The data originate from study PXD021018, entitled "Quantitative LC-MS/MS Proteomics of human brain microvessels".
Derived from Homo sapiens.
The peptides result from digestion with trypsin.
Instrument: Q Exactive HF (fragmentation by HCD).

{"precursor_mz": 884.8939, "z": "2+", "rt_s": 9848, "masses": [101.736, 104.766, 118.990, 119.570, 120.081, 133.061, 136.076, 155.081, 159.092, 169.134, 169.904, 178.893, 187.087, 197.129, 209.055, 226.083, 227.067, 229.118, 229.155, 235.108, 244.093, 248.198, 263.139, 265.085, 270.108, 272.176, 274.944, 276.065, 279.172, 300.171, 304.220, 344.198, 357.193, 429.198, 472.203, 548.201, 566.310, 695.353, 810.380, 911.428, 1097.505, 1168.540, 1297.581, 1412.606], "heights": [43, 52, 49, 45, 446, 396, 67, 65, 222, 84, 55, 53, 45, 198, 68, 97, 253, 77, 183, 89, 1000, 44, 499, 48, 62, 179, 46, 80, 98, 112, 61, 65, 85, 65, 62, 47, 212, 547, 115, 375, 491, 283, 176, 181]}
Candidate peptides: {"DQLDEAWTDERFPF": 0.99}
Mods: none | Chemical formula: C80H109N19O27 | Matched intensity: 68% | Backbone bonds with an ion: 10 of 13 | Source protein: Tensin-2 (TNS2, Q63HR2) | Cleavage: one end was not made by the enzyme | Stretches of unproven order: D1-Q2, R11-F12, P13-F14
Peak labels:
- F immonium, 120.08
- W immonium, 159.09
- b2-18, 226.08
- b2-17, 227.07
- LD internal, 229.12
- b2, 244.09
- y2, 263.14
- LDEA internal, 429.20
- b4, 472.20
- y4, 566.31
- y5, 695.35
- y6, 810.38
- y7, 911.43
- y8, 1097.51
- y9, 1168.54
- y10, 1297.58
- y11, 1412.61